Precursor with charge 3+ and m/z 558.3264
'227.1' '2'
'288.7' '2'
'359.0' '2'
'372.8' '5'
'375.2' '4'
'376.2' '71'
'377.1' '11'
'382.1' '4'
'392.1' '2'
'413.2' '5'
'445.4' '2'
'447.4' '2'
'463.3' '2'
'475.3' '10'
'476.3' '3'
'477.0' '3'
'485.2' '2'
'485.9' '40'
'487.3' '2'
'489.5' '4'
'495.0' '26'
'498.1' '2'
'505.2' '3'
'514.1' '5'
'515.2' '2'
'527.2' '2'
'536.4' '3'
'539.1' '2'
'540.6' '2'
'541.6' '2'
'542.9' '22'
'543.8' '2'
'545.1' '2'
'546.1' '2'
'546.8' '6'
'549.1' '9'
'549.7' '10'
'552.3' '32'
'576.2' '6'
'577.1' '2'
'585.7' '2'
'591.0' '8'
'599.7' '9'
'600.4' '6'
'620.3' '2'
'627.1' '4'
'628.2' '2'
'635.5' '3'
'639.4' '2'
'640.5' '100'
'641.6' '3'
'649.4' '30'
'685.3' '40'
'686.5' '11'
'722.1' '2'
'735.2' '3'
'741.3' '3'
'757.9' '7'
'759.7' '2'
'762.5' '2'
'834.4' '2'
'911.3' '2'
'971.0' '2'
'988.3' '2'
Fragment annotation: y1+ 376.2, y1+ M+1 377.1, y2+ 475.3, y2+ M+1 476.3, y7-H2O++ 485.9, y7++ 495.0, b8++ 549.7, p-H2O+++ 552.3, y3+ 576.2, y3+ M+1 577.1, b9++ 599.7, b10-H2O++ 640.5, b10++ 649.4, b4+ 685.3, b4+ M+1 686.5, y5+ 762.5, b6+ 911.3
Candidate sequences:
1) (+229.16)-GIWVPEGETVK(+229.16)	95%
Mods: a TMT 6/10/11-plex tag on the N-terminus and a TMT 6/10/11-plex tag on K11
Formula: C72[13C]8H127N15[15N]2O21
Backbone bonds with an ion: 5 of 10
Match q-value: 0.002
From protein: Receptor tyrosine-protein kinase erbB-4 (ERBB4, Q15303)
Position in protein: 735-745
Taxon: Homo sapiens
Observed mass: 1671.957 Da

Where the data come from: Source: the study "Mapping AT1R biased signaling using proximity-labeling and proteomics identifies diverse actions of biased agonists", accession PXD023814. The specimen is from Homo sapiens. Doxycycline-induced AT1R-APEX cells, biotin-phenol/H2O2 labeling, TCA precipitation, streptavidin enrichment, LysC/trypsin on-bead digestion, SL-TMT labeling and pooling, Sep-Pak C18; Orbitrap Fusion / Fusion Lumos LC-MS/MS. Recorded for this sample: material: cells (streptavidin-enriched proximity-labeled proteins); genotype: doxycycline-inducible AT1R-APEX overexpression; extract: biotin-streptavidin enrichment; method: TMT multiplexed labeling, Orbitrap. The peptides result from digestion with trypsin. Fragmentation mode: CID. Fragment m/z values are accurate only to about 0.5.